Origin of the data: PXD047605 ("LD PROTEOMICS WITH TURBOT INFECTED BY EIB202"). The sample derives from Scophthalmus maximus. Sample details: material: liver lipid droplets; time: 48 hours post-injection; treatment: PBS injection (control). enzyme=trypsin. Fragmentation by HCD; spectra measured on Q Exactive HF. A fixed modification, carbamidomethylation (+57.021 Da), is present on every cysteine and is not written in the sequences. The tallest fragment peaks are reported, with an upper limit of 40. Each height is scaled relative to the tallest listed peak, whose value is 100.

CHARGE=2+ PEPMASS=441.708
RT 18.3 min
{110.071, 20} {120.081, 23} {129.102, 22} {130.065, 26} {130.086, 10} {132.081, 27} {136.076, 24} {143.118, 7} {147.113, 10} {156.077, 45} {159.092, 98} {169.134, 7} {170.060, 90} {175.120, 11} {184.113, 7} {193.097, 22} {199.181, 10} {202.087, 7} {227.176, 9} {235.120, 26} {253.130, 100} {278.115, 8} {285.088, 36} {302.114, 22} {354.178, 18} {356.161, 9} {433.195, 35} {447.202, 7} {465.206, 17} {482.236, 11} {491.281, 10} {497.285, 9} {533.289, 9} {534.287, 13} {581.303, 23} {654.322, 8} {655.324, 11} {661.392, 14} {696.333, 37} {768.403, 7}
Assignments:
y_2	253.130
imm. W	159.092
y_1	156.077
y_6	696.333
precursor-17^2	433.195
y_2-18	235.120
y_5	581.303
b_2	302.114
imm. H	110.071
y_3	354.178
y_4-17	465.206
y_4	482.236
Match: WDVQTPH (very high, 99%)
Modifications: none
Formula: C40H55N11O12
Intensity explained: 50%
Cleavages seen: 6 of 6
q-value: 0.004
Taxon: Scophthalmus maximus
Neutral mass: 881.401 Da
Cleavage: one end was not made by the enzyme
Residues whose order the peaks leave open: none